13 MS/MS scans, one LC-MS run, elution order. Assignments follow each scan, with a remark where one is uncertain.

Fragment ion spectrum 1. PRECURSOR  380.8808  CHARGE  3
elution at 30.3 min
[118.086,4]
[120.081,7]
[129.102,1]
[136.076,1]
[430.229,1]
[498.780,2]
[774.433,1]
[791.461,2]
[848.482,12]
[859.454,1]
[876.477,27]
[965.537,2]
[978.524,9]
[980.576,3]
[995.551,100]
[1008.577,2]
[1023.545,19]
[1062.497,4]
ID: SKRSRGFGFV
Assignment confidence: possible, 60%
Alternatives: n/a
Observed mass: 1139.621 Da
Fragment ions: 118.09 y1, 120.08 imm. F, 430.23 b8-NH3 2+, 848.48 a8, 859.45 b8-NH3, 876.48 b8, 995.55 a9, 1023.55 b9

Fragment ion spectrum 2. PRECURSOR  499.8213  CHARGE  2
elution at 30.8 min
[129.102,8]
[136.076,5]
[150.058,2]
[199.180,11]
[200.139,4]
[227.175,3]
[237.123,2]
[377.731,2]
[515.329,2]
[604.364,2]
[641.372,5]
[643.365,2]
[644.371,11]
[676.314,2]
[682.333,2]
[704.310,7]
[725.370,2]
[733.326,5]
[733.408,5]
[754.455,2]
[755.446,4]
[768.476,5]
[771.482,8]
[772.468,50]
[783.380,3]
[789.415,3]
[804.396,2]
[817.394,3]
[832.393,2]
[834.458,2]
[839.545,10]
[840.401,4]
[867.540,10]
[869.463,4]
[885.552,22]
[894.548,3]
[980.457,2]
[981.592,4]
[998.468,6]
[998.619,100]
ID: LLKENRLL
Assignment confidence: likely, 80%
Alternatives: LLKERQVL (unlikely, 10%)
The fragments do not clearly separate these candidates.
Observed mass: 997.628 Da
Fragment ions, taking the likeliest candidate: 199.18 a2, 227.18 b2, 377.73 b6 2+, 515.33 y4, 644.37 y5, 754.46 b6, 755.45 y6-NH3, 772.47 y6, 839.55 a7, 867.54 b7, 885.55 y7

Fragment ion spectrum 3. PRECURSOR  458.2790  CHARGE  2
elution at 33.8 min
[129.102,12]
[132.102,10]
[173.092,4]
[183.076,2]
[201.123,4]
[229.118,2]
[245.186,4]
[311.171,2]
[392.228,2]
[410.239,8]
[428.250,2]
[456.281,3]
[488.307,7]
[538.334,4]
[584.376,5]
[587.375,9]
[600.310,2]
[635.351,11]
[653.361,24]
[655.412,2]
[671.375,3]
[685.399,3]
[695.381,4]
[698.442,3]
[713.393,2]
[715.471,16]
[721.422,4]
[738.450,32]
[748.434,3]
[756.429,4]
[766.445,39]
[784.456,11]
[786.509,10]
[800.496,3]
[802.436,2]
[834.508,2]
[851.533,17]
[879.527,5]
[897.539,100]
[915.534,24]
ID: EAKVKDLL
Assignment confidence: confident, 99%
Alternatives: n/a
Bonds covered: 6 of 7
Species: Homo sapiens
Observed mass: 914.543 Da
Fragment ions: 132.10 y1, 173.09 a2, 183.08 b2-H2O, 245.19 y2, 311.17 b3-H2O, 410.24 b4-H2O, 428.25 b4, 456.28 internal-VKDL, 488.31 y4, 538.33 b5-H2O, 587.38 y5, 653.36 b6-H2O, 671.38 b6, 698.44 y6-NH3, 715.47 y6, 766.45 b7-H2O, 784.46 b7, 786.51 y7

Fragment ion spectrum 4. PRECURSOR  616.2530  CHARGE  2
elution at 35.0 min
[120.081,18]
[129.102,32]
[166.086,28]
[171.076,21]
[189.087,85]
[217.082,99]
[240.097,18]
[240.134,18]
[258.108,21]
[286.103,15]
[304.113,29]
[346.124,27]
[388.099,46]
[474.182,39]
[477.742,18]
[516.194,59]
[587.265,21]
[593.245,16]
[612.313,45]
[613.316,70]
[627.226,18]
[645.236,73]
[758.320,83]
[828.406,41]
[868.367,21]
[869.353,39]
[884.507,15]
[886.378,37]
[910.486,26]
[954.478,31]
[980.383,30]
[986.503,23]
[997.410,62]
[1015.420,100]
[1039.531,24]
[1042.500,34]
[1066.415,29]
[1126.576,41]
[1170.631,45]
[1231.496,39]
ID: no reliable match
Observed mass: 1230.491 Da

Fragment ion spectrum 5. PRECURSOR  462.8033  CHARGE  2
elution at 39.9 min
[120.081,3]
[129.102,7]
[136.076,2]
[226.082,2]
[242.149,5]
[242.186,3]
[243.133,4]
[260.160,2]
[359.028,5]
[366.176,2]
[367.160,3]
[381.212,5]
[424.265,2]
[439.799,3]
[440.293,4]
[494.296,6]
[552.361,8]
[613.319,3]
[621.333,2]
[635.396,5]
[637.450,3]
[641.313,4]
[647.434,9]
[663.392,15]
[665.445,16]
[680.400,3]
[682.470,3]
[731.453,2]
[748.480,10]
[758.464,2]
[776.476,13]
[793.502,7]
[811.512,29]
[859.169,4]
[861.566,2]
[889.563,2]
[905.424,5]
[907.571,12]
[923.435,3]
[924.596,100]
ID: PGRLKLQL
Assignment confidence: likely, 80%
Alternatives: n/a
Observed mass: 923.592 Da
Fragment ions: 242.15 y2-H2O, 243.13 y2-NH3, 260.16 y2, 424.27 b4, 552.36 b5, 637.45 a6, 647.43 b6-H2O, 665.45 b6, 776.48 b7-NH3, 793.50 b7, 924.60 p

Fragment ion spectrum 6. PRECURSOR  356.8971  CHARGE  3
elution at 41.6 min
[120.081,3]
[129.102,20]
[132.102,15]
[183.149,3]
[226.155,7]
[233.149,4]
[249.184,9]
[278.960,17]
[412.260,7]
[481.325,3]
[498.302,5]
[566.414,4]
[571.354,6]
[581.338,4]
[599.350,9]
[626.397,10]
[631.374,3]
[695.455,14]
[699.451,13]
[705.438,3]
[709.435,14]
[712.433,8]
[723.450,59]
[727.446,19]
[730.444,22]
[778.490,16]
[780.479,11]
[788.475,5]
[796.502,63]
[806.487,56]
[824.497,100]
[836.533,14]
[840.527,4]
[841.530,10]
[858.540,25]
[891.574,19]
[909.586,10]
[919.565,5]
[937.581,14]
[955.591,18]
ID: KVIREPLTL
Assignment confidence: confident, 98%
Alternatives: n/a
Bonds covered: 5 of 8
Species: Homo sapiens
Observed mass: 1067.669 Da
Fragment ions: 132.10 y1, 233.15 y2, 249.18 b4 2+, 498.30 internal-VIRE, 626.40 b5, 695.46 a6, 705.44 b6-H2O, 723.45 b6, 836.53 b7, 909.59 a8, 919.57 b8-H2O, 937.58 b8
Another precursor seems to contribute: IPKVRLETI/3 at m/z 356.90, with 631.37 y5, 730.44 y6, 858.54 y7, 955.59 y8

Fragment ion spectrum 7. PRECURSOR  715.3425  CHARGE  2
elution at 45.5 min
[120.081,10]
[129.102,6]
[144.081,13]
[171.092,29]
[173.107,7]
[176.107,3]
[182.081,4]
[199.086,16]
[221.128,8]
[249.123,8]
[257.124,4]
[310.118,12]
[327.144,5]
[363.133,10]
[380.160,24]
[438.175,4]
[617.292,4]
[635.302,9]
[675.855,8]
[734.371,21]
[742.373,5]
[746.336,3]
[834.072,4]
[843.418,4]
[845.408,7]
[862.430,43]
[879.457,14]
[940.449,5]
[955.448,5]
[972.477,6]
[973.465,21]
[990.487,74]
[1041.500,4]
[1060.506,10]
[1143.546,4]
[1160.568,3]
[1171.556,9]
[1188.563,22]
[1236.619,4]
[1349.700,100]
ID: unassigned
Observed mass: 1428.670 Da

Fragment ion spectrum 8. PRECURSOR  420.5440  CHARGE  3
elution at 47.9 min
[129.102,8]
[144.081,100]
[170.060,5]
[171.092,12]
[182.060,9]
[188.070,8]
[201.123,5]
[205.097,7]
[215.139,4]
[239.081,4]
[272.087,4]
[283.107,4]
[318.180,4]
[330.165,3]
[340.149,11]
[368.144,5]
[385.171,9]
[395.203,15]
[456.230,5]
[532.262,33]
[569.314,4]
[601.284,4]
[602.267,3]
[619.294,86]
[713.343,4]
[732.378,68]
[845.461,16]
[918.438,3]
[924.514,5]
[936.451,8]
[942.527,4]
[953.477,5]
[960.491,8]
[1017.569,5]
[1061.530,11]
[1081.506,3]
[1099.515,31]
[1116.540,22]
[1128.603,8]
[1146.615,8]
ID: not identified
Observed mass: 1258.610 Da

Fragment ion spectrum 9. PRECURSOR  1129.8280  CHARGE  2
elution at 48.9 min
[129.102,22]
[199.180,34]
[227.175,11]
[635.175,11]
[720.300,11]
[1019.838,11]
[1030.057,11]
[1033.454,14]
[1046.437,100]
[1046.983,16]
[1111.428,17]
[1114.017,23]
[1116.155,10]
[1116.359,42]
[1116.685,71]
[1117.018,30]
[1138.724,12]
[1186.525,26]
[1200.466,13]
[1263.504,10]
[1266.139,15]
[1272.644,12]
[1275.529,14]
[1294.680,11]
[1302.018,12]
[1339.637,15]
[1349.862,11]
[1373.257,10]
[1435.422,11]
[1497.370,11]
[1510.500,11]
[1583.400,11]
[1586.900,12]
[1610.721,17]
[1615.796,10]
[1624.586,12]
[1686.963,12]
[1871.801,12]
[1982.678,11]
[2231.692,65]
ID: unidentified
Observed mass: 2257.641 Da

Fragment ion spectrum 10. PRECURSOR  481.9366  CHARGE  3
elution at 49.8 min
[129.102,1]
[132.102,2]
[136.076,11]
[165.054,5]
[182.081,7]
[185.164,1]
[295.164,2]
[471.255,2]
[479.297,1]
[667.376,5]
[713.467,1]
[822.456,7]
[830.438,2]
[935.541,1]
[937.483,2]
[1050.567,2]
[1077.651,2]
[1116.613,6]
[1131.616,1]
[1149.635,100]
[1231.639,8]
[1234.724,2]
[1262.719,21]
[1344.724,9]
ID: VLDLRRPPSDLY
Assignment confidence: probable, 90%
Alternatives: n/a
Bonds covered: 5 of 11
Species: Homo sapiens
Observed mass: 1442.788 Da
Fragment ions: 136.08 imm. Y, 182.08 y1, 185.16 a2, 295.16 y2, 1116.61 y9, 1131.62 b10-H2O, 1149.64 b10, 1231.64 y10, 1234.72 a11, 1262.72 b11, 1344.72 y11

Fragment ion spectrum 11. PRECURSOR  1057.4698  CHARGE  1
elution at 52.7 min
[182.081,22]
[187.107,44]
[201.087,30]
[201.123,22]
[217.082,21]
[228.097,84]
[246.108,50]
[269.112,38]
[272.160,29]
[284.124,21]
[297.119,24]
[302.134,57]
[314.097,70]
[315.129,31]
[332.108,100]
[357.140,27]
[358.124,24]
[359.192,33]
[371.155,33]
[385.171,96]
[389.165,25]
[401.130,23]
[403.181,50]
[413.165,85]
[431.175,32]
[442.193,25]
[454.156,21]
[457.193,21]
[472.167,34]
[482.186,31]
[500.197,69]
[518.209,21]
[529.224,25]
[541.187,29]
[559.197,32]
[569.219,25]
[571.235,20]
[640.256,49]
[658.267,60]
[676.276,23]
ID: KDTEDSLSY
Assignment confidence: probable, 85%
Alternatives: n/a
Bonds covered: 3 of 8
Species: Homo sapiens
Observed mass: 1056.463 Da
Fragment ions: 182.08 y1, 269.11 y2, 457.19 b4-NH3, 571.24 b5-H2O, 658.27 b6-H2O, 676.28 b6

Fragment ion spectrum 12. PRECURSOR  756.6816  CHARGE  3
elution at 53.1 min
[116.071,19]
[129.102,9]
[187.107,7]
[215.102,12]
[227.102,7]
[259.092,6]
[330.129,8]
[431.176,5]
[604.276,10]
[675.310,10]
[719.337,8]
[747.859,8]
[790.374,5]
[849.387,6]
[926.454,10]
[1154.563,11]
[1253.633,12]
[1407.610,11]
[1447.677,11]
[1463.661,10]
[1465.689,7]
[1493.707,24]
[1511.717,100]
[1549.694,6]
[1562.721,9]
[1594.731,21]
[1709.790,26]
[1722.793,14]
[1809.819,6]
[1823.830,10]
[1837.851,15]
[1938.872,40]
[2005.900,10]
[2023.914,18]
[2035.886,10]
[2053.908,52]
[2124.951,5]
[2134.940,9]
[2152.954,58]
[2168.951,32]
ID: unidentified
Observed mass: 2267.023 Da

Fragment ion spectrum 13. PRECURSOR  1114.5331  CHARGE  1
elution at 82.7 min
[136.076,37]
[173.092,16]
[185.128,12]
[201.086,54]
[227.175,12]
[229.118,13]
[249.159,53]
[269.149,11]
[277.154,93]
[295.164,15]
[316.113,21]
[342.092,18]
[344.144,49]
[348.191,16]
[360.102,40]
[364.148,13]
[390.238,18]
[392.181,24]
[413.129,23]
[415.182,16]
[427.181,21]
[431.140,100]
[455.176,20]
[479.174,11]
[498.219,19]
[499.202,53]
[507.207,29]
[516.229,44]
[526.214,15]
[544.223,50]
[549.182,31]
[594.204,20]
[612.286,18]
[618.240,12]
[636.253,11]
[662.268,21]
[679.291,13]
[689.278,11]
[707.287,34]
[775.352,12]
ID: AEDDIYLLY
Assignment confidence: probable, 95%
Alternatives: n/a
Bonds covered: 6 of 8
Species: Homo sapiens
Observed mass: 1113.526 Da
Fragment ions: 136.08 imm. Y, 173.09 a2, 201.09 b2, 277.15 y2-H2O, 295.16 y2, 316.11 b3, 342.09 internal-EDD-H2O, 344.14 internal-DDI, 360.10 internal-EDD, 390.24 y3-H2O, 392.18 internal-DIY, 413.13 b4-H2O, 431.14 b4, 507.21 internal-DDIY, 516.23 a5, 526.21 b5-H2O, 544.22 b5, 679.29 a6, 689.28 b6-H2O, 707.29 b6

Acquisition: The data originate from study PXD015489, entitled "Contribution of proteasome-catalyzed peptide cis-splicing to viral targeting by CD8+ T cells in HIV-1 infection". The sample comes from Homo sapiens. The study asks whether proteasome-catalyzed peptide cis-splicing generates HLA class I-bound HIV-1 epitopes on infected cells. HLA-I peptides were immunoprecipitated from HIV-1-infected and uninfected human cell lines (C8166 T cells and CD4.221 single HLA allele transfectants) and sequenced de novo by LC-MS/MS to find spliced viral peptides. The sample: strain: C8166; material: T cell line cells; treatment: uninfected; extract: HLA class I-bound peptides (W6/32 immunoprecipitation). No protease was added before measurement. The mass spectrometer was Orbitrap Fusion Lumos.